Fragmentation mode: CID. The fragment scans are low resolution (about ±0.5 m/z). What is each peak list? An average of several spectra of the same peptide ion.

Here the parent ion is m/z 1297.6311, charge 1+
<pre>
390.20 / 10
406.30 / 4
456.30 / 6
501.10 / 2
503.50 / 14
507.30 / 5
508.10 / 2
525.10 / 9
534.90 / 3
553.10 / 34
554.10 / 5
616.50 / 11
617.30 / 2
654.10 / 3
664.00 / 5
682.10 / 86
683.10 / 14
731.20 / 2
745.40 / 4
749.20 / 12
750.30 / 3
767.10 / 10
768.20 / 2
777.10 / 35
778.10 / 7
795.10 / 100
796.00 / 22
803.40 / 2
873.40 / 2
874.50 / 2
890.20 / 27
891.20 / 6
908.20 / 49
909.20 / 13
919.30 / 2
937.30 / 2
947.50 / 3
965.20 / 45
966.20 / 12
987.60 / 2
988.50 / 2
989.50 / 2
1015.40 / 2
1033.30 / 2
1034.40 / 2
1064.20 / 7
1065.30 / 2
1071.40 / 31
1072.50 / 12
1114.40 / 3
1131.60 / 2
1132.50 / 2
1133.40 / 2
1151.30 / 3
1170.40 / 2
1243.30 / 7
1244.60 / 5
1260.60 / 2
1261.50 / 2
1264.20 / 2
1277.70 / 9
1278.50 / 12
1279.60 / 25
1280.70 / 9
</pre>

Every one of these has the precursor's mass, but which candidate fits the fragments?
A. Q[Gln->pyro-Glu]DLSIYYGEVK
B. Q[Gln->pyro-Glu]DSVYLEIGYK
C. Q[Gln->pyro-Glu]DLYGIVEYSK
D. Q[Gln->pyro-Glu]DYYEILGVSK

Chosen: D (Q[Gln->pyro-Glu]DYYEILGVSK). Compare the matched b and y ions: 2 for A, 3 for B, 5 for C and 12 for D.

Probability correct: 99%
Fragment ions: 390.20 is y4 or b3, 553.10 is b4, 554.10 is b4 M+1, 616.50 is y6, 682.10 is b5, 683.10 is b5 M+1, 767.10 is a6, 777.10 is b6-H2O, 778.10 is b6-H2O M+1, 795.10 is b6, 796.00 is b6 M+1, 890.20 is b7-H2O, 891.20 is b7-H2O M+1, 908.20 is b7 or y8, 965.20 is b8, 966.20 is b8 M+1, 1071.40 is y9, 1072.50 is y9 M+1, 1133.40 is b10-H2O, 1279.60 is prec-H2O